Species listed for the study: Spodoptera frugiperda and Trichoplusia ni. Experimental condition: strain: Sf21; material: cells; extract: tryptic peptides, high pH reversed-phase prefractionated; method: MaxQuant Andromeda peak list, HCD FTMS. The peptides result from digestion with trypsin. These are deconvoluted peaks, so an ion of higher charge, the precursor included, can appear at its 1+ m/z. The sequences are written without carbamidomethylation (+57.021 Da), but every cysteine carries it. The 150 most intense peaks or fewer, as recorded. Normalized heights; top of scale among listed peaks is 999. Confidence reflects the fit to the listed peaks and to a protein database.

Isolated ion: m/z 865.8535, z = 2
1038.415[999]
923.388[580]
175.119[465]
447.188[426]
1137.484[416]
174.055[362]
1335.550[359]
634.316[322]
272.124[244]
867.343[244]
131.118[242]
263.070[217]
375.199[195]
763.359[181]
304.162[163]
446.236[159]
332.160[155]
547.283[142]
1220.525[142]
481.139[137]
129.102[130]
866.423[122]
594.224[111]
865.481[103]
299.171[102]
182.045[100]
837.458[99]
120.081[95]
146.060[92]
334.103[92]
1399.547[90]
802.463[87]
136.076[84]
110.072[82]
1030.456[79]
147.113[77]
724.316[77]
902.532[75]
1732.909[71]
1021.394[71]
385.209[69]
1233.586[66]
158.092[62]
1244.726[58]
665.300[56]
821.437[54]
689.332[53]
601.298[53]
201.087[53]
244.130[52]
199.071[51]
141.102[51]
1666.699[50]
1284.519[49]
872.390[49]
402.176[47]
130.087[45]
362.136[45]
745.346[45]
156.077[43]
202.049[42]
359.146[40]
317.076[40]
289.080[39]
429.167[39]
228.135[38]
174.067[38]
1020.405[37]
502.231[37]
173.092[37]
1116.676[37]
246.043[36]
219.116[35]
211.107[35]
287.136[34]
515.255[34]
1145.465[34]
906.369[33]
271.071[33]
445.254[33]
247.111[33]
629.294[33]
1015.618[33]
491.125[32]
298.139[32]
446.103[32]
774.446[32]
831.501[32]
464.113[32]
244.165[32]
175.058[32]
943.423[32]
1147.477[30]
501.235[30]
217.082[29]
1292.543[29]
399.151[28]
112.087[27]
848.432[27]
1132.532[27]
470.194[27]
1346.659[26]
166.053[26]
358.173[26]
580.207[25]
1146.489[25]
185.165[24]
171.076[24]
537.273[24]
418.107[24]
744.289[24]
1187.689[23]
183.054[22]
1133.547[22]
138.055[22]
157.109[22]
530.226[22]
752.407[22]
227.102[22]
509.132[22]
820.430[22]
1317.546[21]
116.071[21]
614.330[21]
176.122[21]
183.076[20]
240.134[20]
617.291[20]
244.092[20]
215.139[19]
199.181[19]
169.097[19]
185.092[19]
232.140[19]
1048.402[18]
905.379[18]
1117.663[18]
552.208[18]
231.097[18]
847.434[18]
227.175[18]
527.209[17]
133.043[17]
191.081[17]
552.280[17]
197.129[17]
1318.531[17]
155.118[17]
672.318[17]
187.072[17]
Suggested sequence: LW[Dioxidation]DM[Oxidation]VDCESTAAER (prob. 0.90)
Modifications: dioxidation on W2 and oxidation on M4 | Elemental formula: C69H107N19O29S2 | Mass error: +0.1 ppm | Matched intensity: 57% | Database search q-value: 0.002 | Neutral mass: 1729.692 Da | Order not shown by the fragments: L1-W2
Annotation: 175.12 is y1; 304.16 is y2; 375.20 is y3; 446.24 is y4; 547.28 is y5; 634.32 is y6; 763.36 is y7; 923.39 is y8; 1038.42 is y9; 1137.48 is y10; 1284.52 is y11; 1399.55 is y12; 332.16 is b2; 447.19 is b3; 594.22 is b4; 157.11 is y1-18; 158.09 is y1-17; 287.14 is y2-17; 358.17 is y3-17; 617.29 is y6-17; 745.35 is y7-18; 905.38 is y8-18; 906.37 is y8-17; 1020.41 is y9-18; 1021.39 is y9-17; 1220.53 is y11-64; 1335.55 is y12-64; 530.23 is b4-64; 629.29 is b5-64; 173.09 is int TA; 183.08 is int AE-18; 199.07 is int ES-18; 201.09 is int AE; 217.08 is int ES; 219.12 is int M[Oxidation]V-28; 244.13 is int TAA; 247.11 is int M[Oxidation]V; 263.07 is int DM[Oxidation]; 272.12 is int AAE; 334.10 is int W[Dioxidation]D; 362.14 is int DM[Oxidation]V; 481.14 is int W[Dioxidation]DM[Oxidation]; 580.21 is int W[Dioxidation]DM[Oxidation]V; 112.09 is Imm-R-17; 133.04 is Imm-C(cam); 176.12 is y1+i